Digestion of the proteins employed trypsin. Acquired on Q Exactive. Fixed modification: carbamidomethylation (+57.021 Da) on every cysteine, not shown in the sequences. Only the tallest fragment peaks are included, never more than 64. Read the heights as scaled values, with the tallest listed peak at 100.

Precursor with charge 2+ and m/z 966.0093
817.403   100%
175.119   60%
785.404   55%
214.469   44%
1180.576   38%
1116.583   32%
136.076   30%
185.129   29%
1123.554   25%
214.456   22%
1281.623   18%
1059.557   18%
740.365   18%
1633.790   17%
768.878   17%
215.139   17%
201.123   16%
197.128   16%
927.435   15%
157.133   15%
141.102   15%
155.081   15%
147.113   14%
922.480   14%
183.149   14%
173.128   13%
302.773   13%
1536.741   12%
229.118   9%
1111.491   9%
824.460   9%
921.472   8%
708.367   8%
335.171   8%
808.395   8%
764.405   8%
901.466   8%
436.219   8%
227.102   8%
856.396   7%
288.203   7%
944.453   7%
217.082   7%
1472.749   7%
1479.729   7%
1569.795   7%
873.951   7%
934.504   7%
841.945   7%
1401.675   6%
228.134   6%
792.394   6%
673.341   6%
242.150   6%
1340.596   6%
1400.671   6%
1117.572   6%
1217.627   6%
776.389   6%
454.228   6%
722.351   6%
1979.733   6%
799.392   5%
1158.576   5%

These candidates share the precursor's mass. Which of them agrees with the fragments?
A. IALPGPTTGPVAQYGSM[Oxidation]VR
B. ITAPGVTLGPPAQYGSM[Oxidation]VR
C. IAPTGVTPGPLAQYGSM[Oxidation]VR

Option A: IALPGPTTGPVAQYGSM[Oxidation]VR. Per candidate, the matched b and y ions number 14 for A, 4 for B and 5 for C.

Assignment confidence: 0.99
Assigned peaks:
* 136.076 = imm. Y
* 155.081 = int. PG
* 157.133 = a2+
* 175.119 = y1+
* 185.129 = b2+
* 197.128 = int. PV
* 454.228 = int. PGPTT
* 708.367 = y14-CH4SO++
* 740.365 = y14++
* 768.878 = y15++
* 785.404 = y16-CH4SO++
* 792.394 = y7-CH4SO+
* 808.395 = y16-H2O++
* 817.403 = y16++
* 841.945 = y17-CH4SO++
* 856.396 = y7+
* 873.951 = y17++
* 927.435 = y8+
* 1059.557 = y10-CH4SO+
* 1116.583 = y11-CH4SO+
* 1123.554 = y10+
* 1180.576 = y11+
* 1217.627 = y12-CH4SO+
* 1281.623 = y12+
* 1472.749 = y15-CH4SO+
* 1479.729 = y14+
* 1536.741 = y15+
* 1569.795 = y16-CH4SO+
* 1633.790 = y16+